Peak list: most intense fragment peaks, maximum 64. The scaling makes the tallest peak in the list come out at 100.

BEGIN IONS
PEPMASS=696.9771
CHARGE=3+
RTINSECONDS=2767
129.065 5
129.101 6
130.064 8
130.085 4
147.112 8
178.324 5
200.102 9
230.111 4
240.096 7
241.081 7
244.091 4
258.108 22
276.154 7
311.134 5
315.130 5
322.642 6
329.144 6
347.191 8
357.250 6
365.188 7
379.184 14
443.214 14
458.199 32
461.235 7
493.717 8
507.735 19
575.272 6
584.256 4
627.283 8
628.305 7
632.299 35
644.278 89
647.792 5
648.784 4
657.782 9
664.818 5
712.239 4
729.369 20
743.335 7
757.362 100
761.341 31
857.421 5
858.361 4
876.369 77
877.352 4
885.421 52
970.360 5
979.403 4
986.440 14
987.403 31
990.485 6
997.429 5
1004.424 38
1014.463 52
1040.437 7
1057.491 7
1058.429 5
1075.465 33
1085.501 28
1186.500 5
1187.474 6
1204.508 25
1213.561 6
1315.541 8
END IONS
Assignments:
m/z 147.112: y(1) +K
m/z 276.154: y(2) +E
m/z 347.191: y(3) +A
m/z 461.235: y(4) +N
m/z 575.272: y(5) +N
m/z 632.299: y(6) +G
m/z 761.341: y(7) +E
m/z 876.369: y(8) +D
m/z 1004.424: y(9) +Q
m/z 1075.465: y(10) +A
m/z 1204.508: y(11) +E
m/z 458.199: b(4)
m/z 644.278: b(5) +W
m/z 322.642: b(5)++
m/z 757.362: b(6) +I
m/z 379.184: b(6)++
m/z 885.421: b(7) +Q
m/z 443.214: b(7)++
m/z 1014.463: b(8) +E
m/z 507.735: b(8)++
m/z 1085.501: b(9) +A
m/z 1213.561: b(10) +Q
m/z 129.101: y(1)-H2O
m/z 130.085: y(1)-NH3
m/z 743.335: y(7)-H2O
m/z 858.361: y(8)-H2O
m/z 987.403: y(9)-NH3
m/z 493.717: y(9)-H2O++
m/z 1058.429: y(10)-NH3
m/z 1186.500: y(11)-H2O
m/z 1187.474: y(11)-NH3
m/z 1315.541: y(12)-NH3
m/z 657.782: y(12)-H2O++
m/z 997.429: b(8)-NH3
m/z 729.369: a(6)
m/z 857.421: a(7)
m/z 200.102: int. AQ
m/z 230.111: int. QE-CO
m/z 240.096: int. QE-H2O
m/z 244.091: int. QD
m/z 258.108: int. QE
m/z 311.134: int. QEA-H2O
m/z 315.130: int. AQD
m/z 329.144: int. QEA
ID: RGEDWIQEAQDEGNNAEK (0.99)
Mods: none | Molecular formula: C85H129N27O35 | Calculated mass: 2087.9144 Da | Precursor error: -2.4 ppm | Share of listed intensity explained: 88% | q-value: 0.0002 | Taxon: Rhodotorula toruloides | Measured neutral mass: 2087.909 Da | Residues the ladder does not order: R1-D4

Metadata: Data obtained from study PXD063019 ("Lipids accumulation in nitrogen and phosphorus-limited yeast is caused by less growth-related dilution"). The study's record names Yarrowia lipolytica and Rhodotorula toruloides. Recorded for this sample: strain: IFO0880; material: cells; method: label-free data-dependent acquisition, Orbitrap Fusion Lumos. Proteolytic enzyme: trypsin. Fragmentation method: HCD.